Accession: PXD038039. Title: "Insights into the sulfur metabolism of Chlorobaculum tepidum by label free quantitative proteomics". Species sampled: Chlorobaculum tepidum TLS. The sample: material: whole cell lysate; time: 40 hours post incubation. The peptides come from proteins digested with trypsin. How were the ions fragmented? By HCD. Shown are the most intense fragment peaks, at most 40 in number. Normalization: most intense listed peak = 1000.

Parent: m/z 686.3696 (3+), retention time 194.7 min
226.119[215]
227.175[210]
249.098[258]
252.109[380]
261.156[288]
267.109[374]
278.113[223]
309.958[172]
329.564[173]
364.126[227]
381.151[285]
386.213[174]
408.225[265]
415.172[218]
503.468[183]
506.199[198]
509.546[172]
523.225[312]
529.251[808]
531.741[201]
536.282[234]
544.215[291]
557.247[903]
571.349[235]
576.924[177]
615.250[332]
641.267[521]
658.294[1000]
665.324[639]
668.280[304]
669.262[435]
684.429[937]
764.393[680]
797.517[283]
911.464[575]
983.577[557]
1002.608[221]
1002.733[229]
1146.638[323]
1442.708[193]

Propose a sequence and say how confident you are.
KTDILLLADYFVEQFNK
Est. probability: 0.99

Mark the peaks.
| m/z | ion |
|---|---|
| 227.175 | internal-IL |
| 261.156 | y(2) |
| 408.225 | y(3) |
| 529.251 | y(8)-17^2 |
| 536.282 | y(4) |
| 571.349 | b(5) |
| 665.324 | y(5) |
| 684.429 | b(6) |
| 764.393 | y(6) |
| 797.517 | b(7) |
| 911.464 | y(7) |
| 983.577 | b(9) |
| 1146.638 | b(10) |

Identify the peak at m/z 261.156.
The peak at m/z 261.156 comes from y(2), that is, the last 2 residues (NK), charge 1+.